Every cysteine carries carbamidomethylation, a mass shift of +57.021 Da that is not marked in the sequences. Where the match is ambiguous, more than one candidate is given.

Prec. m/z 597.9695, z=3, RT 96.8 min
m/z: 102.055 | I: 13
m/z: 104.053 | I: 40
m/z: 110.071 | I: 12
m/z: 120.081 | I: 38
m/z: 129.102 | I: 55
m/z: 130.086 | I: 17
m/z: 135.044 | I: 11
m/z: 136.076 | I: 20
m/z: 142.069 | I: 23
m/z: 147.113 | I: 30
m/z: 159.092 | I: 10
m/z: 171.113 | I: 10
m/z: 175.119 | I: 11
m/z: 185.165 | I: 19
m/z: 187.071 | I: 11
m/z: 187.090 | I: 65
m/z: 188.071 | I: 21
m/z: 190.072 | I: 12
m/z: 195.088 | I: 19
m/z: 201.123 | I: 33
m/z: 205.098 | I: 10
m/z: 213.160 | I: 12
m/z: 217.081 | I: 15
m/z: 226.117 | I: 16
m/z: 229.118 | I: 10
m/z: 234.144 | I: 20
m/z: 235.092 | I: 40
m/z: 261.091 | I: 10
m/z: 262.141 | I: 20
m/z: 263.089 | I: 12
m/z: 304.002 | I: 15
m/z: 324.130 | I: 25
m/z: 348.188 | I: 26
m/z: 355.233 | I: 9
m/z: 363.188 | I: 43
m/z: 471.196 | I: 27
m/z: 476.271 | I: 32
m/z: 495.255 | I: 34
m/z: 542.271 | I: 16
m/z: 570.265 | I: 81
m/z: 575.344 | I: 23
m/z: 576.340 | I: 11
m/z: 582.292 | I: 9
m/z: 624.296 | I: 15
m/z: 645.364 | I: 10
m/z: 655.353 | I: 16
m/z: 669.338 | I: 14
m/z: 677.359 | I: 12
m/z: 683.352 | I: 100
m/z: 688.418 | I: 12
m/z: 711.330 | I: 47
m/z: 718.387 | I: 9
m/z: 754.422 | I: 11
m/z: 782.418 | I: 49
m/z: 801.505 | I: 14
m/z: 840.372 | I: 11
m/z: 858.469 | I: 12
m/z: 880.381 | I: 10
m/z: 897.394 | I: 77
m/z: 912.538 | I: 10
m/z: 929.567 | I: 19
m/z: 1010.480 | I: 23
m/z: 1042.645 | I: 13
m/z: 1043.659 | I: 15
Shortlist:
- GHEFVIVIGESEFNSK - confident
Molecular formula: C81H122N20O26 | Explained intensity: 56% | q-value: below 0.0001 | From protein: Histidine--tRNA ligase (hisS, A0AAI8QH06) | Species: Helicobacter cinaedi | Precursor neutral mass: 1790.887 Da | Stretches of unproven order: G1-H2
Interpreted peaks: {"102.06": "immonium E", "110.07": "immonium H", "120.08": "immonium F", "129.10": "y1-H2O+", "130.09": "y1-NH3+", "147.11": "y1+", "171.11": "int(IG)", "185.17": "int(VI-CO)", "187.07": "int(GE)", "195.09": "b2+", "213.16": "int(VI)", "217.08": "int(ES)", "234.14": "y2+", "324.13": "b3+", "348.19": "y3+", "471.20": "b4+", "495.26": "y4+", "542.27": "a5+", "570.27": "b5+", "624.30": "y5+", "655.35": "a6+", "683.35": "b6+", "711.33": "y6+", "754.42": "a7+", "782.42": "b7+", "840.37": "y7+", "897.39": "y8+", "1010.48": "y9+"}

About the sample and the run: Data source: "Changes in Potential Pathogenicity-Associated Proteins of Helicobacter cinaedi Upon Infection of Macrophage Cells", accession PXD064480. The sample was sourced from Helicobacter cinaedi CCUG 18818 = ATCC BAA-847. Sample conditions: strain: ATCC BAA-847. Digestion of the proteins employed trypsin. Run on Q Exactive HF.